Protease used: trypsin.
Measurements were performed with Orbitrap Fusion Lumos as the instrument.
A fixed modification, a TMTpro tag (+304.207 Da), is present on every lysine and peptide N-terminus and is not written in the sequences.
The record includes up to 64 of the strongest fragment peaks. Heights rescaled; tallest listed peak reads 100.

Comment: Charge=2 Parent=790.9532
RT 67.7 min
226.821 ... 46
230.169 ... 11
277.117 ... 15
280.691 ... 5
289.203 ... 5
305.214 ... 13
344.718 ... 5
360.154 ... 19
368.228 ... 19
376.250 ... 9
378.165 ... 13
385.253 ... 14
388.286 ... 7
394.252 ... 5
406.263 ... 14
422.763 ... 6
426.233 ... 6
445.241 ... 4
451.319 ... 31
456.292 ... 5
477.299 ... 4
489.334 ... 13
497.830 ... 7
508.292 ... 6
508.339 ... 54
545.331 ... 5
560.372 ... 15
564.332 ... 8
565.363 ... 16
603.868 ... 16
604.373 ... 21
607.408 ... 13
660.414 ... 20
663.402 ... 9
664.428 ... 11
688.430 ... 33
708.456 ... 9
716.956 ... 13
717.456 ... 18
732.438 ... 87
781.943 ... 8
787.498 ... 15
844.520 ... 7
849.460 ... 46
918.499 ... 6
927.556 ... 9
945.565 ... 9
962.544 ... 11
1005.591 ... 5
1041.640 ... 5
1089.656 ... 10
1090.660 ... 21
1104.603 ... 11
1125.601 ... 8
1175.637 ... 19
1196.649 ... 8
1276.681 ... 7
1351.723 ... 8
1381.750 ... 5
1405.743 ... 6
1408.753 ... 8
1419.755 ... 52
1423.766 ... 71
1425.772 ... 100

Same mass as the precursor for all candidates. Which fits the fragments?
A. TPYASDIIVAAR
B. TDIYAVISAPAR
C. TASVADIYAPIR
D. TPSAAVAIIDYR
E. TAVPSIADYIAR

TASVADIYAPIR, candidate C. Looking at matched b and y ions, we get 2 for A, 2 for B, 14 for C, 2 for D and 4 for E.

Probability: 0.99
Labelled peaks: y3 +PIR 385.253 | y4 +A 456.292 | y6 +IY 732.438 | y8 +AD 918.499 | y10 +SV 1104.603 | y11 +A 1175.637 | b1 +T 406.263 | b2 +A 477.299 | b3 +S 564.332 | b4 +V 663.402 | b6 +AD 849.460 | b7 +I 962.544 | b8 +Y 1125.601 | b9 +A 1196.649 | y3-NH3 368.228 | p-H2O^2 781.943 | IYAP internal 445.241 | tag ion 305.214
Probable second peptide in the scan: AIAQVGTISANSDETVGK, charge 3, m/z 790.44; its peaks: y1 451.319 | b2 489.334 | y2 508.339 | b3 560.372 | y3 607.408 | b4 688.430 | y4 708.456 | b5 787.498 | b6 844.520 | b7 945.565